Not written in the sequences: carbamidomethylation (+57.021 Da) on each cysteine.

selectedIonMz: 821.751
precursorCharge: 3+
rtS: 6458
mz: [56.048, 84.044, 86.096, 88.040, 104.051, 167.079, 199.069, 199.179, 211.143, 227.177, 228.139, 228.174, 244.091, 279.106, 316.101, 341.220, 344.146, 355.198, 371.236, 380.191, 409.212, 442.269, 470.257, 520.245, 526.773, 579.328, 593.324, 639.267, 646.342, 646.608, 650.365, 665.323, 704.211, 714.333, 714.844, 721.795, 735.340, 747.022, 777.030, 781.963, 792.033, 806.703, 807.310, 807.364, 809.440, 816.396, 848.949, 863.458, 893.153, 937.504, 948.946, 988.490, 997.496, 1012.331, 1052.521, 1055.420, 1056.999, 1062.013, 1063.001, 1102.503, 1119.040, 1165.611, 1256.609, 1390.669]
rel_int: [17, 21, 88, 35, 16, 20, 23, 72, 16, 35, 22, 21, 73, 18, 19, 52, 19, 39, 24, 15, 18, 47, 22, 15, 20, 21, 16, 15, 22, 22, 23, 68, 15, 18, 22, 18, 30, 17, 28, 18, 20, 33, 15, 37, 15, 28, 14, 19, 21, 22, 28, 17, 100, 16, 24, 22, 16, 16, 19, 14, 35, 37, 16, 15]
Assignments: 371.236 y(3), 579.328 y(5), 650.365 y(6), 937.504 y(9), 1052.521 y(10), 526.773 y(10)^2, 1165.611 y(11), 997.496 y(19)^2, 1062.013 y(20)^2, 1119.040 y(21)^2, 227.177 b(2), 341.220 b(3), 470.257 b(4), 863.458 y(8)-NH3, 988.490 y(19)-H2O^2, 199.179 a(2), 344.146 int VDE, 355.198 int PSAV, 84.044 imm(E-H2O), 86.096 imm(L/I), 88.040 imm(D), 104.051 imm(M)
Proposed peptides:
  LINEPSAVVDEMLDGMVAAHPVR (confidence 0.90)
Modifications: none
Elemental formula: C106H175N29O34S2
Explained intensity: 44%
Bonds covered: 9 of 22
Protein: Dihydroxyacetone kinase (dhaK, I3R503)
Location: 4-26
Taxon: Haloferax mediterranei
Neutral mass: 2462.231 Da

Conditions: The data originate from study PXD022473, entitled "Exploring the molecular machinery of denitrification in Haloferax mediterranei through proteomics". Sample organism: Haloferax mediterranei ATCC 33500. Experimental condition: strain: R-4 (ATCC 33500); material: membrane fraction (detergent micelles); genotype: wild type; treatment: anaerobic with 50 mM nitrate (denitrifying); time: 6 days anaerobic incubation; medium: 20% salt water with 0.5% yeast extract; extract: Triton X-100 solubilised membrane proteins; method: reversed-phase peptide LC, positive ESI QTOF, Auto MS/MS. The protein sample was treated with trypsin for digestion. Dissociation method: CID.